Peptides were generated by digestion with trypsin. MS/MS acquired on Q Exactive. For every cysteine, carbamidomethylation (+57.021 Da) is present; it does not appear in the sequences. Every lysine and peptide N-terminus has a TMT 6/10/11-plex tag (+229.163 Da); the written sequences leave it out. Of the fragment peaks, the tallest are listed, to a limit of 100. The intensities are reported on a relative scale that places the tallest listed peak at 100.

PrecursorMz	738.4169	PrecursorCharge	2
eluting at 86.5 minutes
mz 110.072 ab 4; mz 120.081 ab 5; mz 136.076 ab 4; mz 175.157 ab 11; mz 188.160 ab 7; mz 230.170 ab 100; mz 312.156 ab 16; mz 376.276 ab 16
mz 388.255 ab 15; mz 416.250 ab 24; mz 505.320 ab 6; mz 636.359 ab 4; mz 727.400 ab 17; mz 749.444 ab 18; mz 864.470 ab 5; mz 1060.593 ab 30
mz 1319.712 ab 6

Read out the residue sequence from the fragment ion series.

With a charge of 2+, the precursor at m/z 738.4169 amounts to 1474.819 Da as a neutral molecule.

y ions read from the C-terminal end; the starting point is water plus a proton (19.018):
y1 376.276: +357.258 = K(+229.16)
y2 505.320: +129.044 = E
y3 636.359: +131.039 = M
y4 749.444: +113.085 = L/I
y5 864.470: +115.026 = D
y7 1060.593: +196.123 = possibly P + V (order not shown)
From the last y ion to the whole peptide (MH+): 415.23 = W with the terminal +229.16

b series, N-terminal residue first, counted from a proton (1.007):
b1 416.250: +415.243 = W with the terminal +229.16
b? 727.400: +311.150 = a gap, not read here

Sequence with mass gaps: W<196.123>DLMEK. L = Leu or Ile.

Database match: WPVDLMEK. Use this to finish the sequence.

- PV: calculated 196.121, observed 196.123
The whole peptide comes to 1474.826 Da, against 1474.819 measured.

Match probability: 99%
Fragment annotation:
230.17 → cleaved tag
1060.59 → y7+
416.25 → b1+
749.44 → y4+
727.40 → b4+
376.28 → y1+
312.16 → int(PVD)
388.26 → a1+
505.32 → y2+
864.47 → y5+
636.36 → y3+